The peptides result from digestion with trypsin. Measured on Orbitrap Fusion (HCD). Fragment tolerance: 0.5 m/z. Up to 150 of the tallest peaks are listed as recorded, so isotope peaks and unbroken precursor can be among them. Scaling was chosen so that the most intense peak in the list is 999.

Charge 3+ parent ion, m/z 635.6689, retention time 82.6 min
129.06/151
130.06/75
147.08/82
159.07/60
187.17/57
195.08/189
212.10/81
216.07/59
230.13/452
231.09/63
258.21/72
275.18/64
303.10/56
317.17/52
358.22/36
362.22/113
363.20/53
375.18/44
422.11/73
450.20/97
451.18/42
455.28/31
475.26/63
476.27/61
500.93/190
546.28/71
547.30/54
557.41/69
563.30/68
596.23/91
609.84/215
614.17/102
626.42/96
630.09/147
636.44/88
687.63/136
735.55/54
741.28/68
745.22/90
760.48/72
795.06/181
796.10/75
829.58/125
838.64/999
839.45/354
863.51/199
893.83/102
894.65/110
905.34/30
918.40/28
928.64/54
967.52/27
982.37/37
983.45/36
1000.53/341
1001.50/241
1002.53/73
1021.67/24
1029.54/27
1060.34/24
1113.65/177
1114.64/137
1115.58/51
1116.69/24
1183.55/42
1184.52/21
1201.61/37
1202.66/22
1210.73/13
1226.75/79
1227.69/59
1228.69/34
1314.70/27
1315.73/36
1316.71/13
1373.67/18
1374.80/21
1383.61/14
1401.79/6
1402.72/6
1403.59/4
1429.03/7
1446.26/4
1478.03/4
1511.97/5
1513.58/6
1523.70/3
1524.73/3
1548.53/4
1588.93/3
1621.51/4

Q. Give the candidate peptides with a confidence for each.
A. TQSTNFLIHCLTALSQK
Confidence: near certain, 99%
Lower-ranked matches: n/a

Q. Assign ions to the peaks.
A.
147.08,y1
275.18,y2
362.22,y3
475.26,y4
546.28,y5
760.48,y7
863.51,y8
1000.53,y9
500.93,y9++
1113.65,y10
557.41,y10++
1226.75,y11
614.17,y11++
687.63,y12++
1588.93,y14
795.06,y14++
838.64,y15++
230.13,b2
317.17,b3
905.34,b8
258.21,y2-NH3
735.55,y13-H2O++
829.58,y15-H2O++
212.10,b2-H2O
129.06,y1-H2O or y2-H2O++
893.83,y16-H2O++ or y16-NH3++
1001.50,y9 M+1
1114.64,y10 M+1
1227.69,y11 M+1

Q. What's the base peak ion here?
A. m/z 838.64 is due to y15++, that is, the last 15 residues (STNFLIHCLTALSQK), charge 2+.